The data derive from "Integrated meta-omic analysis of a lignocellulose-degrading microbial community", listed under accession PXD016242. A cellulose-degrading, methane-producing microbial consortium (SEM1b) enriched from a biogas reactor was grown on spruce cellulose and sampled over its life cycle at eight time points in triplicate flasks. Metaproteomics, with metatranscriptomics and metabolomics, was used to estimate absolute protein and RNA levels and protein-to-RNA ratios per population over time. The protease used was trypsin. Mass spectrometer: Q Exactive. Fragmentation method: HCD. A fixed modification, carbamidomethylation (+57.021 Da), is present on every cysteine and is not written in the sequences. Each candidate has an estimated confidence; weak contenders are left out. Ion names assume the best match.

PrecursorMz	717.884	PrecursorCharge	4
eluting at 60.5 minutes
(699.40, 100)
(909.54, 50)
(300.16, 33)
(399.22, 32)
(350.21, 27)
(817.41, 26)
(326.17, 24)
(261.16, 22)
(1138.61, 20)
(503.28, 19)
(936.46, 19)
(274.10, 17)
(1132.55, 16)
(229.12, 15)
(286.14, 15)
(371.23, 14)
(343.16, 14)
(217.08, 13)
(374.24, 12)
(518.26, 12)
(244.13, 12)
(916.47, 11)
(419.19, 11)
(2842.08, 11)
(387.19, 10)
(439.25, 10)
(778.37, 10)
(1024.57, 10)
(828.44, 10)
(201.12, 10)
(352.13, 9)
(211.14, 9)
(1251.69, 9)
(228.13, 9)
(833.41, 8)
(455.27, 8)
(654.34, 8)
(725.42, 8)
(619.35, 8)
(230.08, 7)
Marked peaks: nothing assigned
Interpretation: none found